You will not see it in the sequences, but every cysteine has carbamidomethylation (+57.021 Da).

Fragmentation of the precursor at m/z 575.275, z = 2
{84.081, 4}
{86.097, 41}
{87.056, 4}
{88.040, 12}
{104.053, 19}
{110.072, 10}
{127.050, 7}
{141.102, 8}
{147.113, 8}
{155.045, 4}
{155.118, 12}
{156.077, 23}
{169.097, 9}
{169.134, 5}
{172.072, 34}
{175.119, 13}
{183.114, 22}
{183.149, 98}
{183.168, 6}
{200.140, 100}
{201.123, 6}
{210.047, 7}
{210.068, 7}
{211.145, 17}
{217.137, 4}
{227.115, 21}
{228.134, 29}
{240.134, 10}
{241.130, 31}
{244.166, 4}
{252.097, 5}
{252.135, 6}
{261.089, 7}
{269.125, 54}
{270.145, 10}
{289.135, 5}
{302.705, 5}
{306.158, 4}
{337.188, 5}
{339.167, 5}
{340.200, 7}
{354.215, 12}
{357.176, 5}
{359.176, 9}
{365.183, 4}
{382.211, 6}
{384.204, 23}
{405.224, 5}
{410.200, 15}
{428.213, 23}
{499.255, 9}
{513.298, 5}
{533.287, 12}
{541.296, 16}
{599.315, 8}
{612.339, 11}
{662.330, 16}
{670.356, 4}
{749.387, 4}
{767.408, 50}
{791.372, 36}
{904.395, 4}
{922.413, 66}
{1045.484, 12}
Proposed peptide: NLMEEQVMR, 0.99
PTMs: none; Chemical formula: C46H80N14O16S2; Monoisotopic mass: 1148.5318 Da; Cleavages seen: 7 of 8; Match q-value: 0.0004; Neutral mass: 1148.535 Da; Stretches of unproven order: N1-L2
Fragment matches:
* 200.14 = a2
* 922.41 = y7
* 86.10 = imm(L/I)
* 791.37 = y6
* 228.13 = b2
* 104.05 = imm(M)
* 662.33 = y5
* 175.12 = y1
* 533.29 = y4
* 359.18 = b3
* 405.22 = y3
* 289.14 = y2-NH3
* 357.18 = int(EQV)
* 339.17 = int(EQV-H2O)
* 306.16 = y2
* 87.06 = a1
* 904.40 = y7-H2O
Probably co-isolated: GNPIPATSAIAH, charge 2, m/z 574.81; its peaks: y1 156.08, b2 172.07, y2 227.12, b3 269.13, y3 340.20, b4 382.21, y6 599.32, y7 670.36, y8 767.41

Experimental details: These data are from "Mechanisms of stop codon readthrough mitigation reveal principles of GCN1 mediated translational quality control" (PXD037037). Species listed for the study: Caenorhabditis elegans and Homo sapiens. enzyme=trypsin. Instrument: Q Exactive HF, HCD.